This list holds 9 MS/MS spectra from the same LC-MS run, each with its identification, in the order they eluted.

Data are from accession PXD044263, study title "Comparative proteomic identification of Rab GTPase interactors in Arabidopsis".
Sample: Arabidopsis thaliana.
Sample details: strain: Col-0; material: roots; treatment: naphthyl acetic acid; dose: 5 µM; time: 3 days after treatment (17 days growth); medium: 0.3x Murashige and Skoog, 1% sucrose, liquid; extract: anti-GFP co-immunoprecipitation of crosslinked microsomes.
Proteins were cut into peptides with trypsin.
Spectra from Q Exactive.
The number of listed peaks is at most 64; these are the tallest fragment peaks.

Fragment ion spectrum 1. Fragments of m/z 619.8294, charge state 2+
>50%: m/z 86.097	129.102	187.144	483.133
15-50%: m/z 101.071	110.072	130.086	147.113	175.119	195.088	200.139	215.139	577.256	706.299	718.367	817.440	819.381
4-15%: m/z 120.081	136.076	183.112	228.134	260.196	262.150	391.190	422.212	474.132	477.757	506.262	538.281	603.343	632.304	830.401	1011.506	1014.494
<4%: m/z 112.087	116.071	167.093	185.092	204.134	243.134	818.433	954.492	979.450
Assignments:
147.113  y1
260.196  y2
603.343  y5
718.367  y6
817.440  y7
954.492  y8
477.757  y8^2+
1011.506  y9
506.262  y9^2+
228.134  b2
422.212  b4
979.450  b9
129.102  y1-18
130.086  y1-17
200.139  a2
86.097  L/I immonium
101.071  Q immonium
110.072  H immonium
Candidate: NLGHVDTNQLK - 0.99
Modified residues: none | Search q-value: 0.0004 | Order taken from the database: N1-L2, T7-Q9

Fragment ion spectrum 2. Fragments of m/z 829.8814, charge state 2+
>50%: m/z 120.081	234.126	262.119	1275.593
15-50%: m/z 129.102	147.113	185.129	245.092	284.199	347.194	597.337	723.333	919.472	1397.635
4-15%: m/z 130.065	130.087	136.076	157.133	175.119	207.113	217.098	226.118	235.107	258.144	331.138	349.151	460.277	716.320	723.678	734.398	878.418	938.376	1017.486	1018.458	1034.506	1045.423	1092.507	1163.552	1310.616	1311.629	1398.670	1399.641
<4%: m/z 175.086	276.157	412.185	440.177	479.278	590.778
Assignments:
147.113  y1
276.157  y2
347.194  y3
460.277  y4
597.337  y5
734.398  y6
919.472  y8
1034.506  y9
1163.552  y10
1310.616  y11
1397.635  y12
262.119  b2
349.151  b3
129.102  y1-18
130.087  y1-17
258.144  y2-18
1017.486  y9-17
245.092  b2-17
331.138  b3-18
234.126  a2
157.133  IA-28 internal
185.129  IA internal
207.113  FS-28 internal
217.098  FS-18 internal
235.107  FS internal
120.081  F immonium
Candidate: NFSFEDANHHIAEK - 0.99
Modified residues: none | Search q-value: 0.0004 | Order taken from the database: N1-F2, A7-N8

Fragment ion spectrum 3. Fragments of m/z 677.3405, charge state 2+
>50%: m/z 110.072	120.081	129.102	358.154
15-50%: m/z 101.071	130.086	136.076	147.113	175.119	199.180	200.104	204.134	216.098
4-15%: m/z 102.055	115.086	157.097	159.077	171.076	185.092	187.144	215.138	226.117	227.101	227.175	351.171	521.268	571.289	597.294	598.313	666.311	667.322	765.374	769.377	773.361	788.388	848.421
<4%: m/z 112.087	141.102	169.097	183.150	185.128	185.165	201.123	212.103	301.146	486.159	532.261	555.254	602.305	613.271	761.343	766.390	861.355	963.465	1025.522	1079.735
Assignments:
147.113  y1
204.134  y2
351.171  y3
666.311  y6
765.374  y7
227.175  b2
129.102  y1-18
130.086  y1-17
848.421  y8-64
555.254  y10-18^2+
571.289  b5-18
199.180  a2
Candidate: LITNM[+15.9949]VSDIM[+15.9949]GK - 0.99
Modified residues: oxidation on M5 and oxidation on M10 | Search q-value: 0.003 | Order taken from the database: T3-M5, S7-I9

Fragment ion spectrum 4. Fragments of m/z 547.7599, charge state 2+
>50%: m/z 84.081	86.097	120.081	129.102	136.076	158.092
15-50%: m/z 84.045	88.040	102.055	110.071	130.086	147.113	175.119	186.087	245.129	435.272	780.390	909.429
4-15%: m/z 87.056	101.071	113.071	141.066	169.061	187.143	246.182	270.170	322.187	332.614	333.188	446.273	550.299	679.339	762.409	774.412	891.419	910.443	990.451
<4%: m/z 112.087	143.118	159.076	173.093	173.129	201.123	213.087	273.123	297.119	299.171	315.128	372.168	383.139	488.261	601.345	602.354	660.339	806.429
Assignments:
175.119  y1
322.187  y2
435.272  y3
550.299  y4
679.339  y5
780.390  y6
909.429  y7
186.087  b2
315.128  b3
891.419  y7-18
169.061  b2-17
297.119  b3-18
87.056  a1
158.092  a2
84.045  E-18 immonium
86.097  L/I immonium
88.040  D immonium
102.055  E immonium
112.087  R-17 immonium
120.081  F immonium
Candidate: NAETEDIFR - 0.99
Modified residues: none | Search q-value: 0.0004 | Order taken from the database: N1-A2

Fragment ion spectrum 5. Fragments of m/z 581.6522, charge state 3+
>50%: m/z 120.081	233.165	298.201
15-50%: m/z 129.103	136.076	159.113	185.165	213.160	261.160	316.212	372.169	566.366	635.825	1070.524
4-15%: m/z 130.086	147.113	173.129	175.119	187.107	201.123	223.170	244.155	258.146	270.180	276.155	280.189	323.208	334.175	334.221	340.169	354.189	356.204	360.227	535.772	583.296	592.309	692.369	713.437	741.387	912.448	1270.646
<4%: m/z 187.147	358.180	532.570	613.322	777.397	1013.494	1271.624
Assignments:
147.113  y1
276.155  y2
741.387  y6
912.448  y8
1013.494  y9
1070.524  y10
535.772  y10^2+
592.309  y11^2+
1270.646  y12
635.825  y12^2+
692.369  y13^2+
261.160  b2
360.227  b3
129.103  y1-18
130.086  y1-17
258.146  y2-18
583.296  y11-18^2+
233.165  a2
173.129  LS-28 internal
185.165  LV-28 internal
201.123  LS internal
213.160  LV internal
120.081  F immonium
Candidate: FLVLSLGTGNHKAEEK - 0.99
Modified residues: none | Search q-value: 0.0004 | Order taken from the database: F1-L2, G9-N10, H11-E14

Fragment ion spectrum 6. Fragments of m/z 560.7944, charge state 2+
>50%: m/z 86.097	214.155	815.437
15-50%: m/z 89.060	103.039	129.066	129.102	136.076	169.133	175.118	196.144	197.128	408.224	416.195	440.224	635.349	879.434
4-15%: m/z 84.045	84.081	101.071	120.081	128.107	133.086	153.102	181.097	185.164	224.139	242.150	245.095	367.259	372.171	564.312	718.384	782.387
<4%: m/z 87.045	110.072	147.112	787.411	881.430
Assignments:
175.118  y1
564.312  y4
635.349  y5
782.387  y6
879.434  y7
440.224  y7^2+
242.150  b2
718.384  y6-64
815.437  y7-64
408.224  y7-64^2+
224.139  b2-18
101.071  a1
214.155  a2
84.045  E-18 immonium
86.097  L/I immonium
120.081  F immonium
Candidate: QIPM[+15.9949]AFLER - 0.98
Modified residues: oxidation on M4 | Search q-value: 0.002 | Order taken from the database: Q1-I2, F6-E8

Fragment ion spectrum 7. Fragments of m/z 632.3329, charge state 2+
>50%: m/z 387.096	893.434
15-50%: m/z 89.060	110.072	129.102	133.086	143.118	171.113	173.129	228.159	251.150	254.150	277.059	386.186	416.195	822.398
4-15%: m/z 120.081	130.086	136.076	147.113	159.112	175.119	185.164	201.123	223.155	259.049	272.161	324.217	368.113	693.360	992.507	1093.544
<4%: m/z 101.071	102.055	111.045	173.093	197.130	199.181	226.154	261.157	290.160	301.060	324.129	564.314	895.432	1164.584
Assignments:
175.119  y1
564.314  y4
693.360  y5
822.398  y6
893.434  y7
992.507  y8
1093.544  y9
1164.584  y10
171.113  b2
272.161  b3
254.150  b3-18
143.118  a2
102.055  E immonium
120.081  F immonium
Candidate: VATVAEEEFIR - 0.99
Modified residues: none | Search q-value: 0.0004 | Order taken from the database: E8-I10

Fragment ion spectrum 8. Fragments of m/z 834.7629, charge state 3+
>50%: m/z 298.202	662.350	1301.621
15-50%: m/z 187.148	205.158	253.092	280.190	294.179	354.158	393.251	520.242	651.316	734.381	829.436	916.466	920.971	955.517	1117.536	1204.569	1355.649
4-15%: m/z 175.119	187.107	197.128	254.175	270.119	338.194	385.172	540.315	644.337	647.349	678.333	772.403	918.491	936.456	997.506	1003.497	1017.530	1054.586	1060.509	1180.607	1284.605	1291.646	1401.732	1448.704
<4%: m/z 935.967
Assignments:
175.119  y1
644.337  y5
772.403  y7
829.436  y8
916.466  y9
1003.497  y10
1060.509  y11
1117.536  y12
1204.569  y13
1301.621  y14
651.316  y14^2+
1448.704  y15
920.971  y19^2+
662.350  b6
955.517  b9
1054.586  b10
1284.605  y14-17
997.506  y21-17^2+
197.128  VP internal
294.179  VPP internal
393.251  VPPV internal
540.315  PPVVF internal
Candidate: TKDFAVPPVVFPSGGSSGGANVQQR - 0.99
Modified residues: none | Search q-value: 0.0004 | Order taken from the database: T1-V6, P7-V9, G19-A20, N21-Q24

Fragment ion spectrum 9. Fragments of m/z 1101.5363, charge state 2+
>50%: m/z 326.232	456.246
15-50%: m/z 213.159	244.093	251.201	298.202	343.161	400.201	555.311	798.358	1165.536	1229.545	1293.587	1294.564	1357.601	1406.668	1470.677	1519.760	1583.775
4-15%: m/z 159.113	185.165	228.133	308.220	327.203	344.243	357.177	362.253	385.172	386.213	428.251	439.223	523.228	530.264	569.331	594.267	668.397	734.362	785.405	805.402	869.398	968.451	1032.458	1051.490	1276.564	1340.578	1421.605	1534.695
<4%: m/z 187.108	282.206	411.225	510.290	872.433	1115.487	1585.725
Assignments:
523.228  y5
594.267  y6
798.358  y8
869.398  y9
1032.458  y10
1421.605  y13
1534.695  y14
213.159  b2
327.203  b3
456.246  b4
555.311  b5
668.397  b6
734.362  y8-64
1229.545  y12-64
1357.601  y13-64
1470.677  y14-64
1583.775  y15-64
439.223  b4-17
185.165  a2
428.251  a4
343.161  NEV internal
357.177  LNE internal
Candidate: VLNEVLLQNM[+15.9949]YAGFAGSM[+15.9949]GR - 0.99
Modified residues: oxidation on M10 and oxidation on M18 | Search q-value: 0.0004 | Order taken from the database: V1-L2, Q8-M10, G13-F14, G16-R20